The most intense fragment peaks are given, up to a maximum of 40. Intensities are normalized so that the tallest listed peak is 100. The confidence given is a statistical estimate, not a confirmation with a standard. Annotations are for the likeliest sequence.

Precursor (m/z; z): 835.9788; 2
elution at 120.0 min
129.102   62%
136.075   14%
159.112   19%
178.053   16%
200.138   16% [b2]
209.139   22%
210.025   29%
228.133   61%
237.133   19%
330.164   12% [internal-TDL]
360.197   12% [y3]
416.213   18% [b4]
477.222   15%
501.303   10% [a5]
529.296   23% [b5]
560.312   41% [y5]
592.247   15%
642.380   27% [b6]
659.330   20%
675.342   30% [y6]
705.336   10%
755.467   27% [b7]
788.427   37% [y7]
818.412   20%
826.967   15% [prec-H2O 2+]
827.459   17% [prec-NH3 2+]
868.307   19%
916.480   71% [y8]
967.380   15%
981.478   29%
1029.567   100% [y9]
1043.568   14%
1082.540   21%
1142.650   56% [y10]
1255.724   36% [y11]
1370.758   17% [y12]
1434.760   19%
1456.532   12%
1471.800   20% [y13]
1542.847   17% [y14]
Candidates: {"KATDLLLQLDSIQGR": "firm"}
Modifications: none | Chemical formula: C72H127N21O24 | Mass error: +4.0 ppm | Explained intensity: 57%
Probably co-isolated: LNIPKDLASEEANKYLIDAC(cam)AR/3 at m/z 835.43, with 228.133 (b2), 477.222 (y4), 592.247 (y5), 705.336 (y6), 818.412 (y7), 981.478 (y8)

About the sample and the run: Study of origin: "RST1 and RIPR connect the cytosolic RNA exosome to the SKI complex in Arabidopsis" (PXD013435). The sample was sourced from Arabidopsis thaliana. Conditions of this sample: strain: Col-0; material: flower buds. The proteins were cleaved with trypsin. The measurements were made on Q Exactive.